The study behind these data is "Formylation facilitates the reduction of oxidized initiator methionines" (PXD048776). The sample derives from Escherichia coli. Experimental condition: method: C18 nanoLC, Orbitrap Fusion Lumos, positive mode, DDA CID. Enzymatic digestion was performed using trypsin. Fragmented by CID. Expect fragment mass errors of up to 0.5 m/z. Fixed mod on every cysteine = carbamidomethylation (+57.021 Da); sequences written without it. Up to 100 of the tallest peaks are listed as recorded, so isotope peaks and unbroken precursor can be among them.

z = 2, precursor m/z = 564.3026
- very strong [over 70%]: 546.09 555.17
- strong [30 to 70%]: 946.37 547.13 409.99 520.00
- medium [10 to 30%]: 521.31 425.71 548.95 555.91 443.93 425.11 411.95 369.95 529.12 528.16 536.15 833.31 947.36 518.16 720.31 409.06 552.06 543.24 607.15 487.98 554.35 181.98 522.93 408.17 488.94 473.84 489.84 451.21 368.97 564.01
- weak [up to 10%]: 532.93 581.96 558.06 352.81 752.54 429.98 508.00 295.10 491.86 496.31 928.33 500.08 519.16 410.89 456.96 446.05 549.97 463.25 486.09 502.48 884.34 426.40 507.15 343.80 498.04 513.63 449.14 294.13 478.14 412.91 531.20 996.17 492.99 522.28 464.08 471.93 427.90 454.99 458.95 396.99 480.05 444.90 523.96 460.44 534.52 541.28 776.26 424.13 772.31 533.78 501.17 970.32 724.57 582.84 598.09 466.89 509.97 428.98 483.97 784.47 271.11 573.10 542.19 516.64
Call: VFESGSILLY 99%
Modified residues: none
Monoisotopic mass: 1126.5910 Da
Matched intensity: 25%
Bond coverage: 6 of 9
Order not fixed by the main ion series: V1-S4
Annotated peaks: 181.98 is y1+, 295.10 is y2+, 408.17 is y3+, 463.25 is b4+, 520.00 is b5+, 521.31 is y4+, 522.28 is y4+ isotope, 555.17 is p-H2O++, 607.15 is b6+, 720.31 is b7+, 833.31 is b8+, 928.33 is b9-H2O+, 946.37 is b9+, 947.36 is b9+ isotope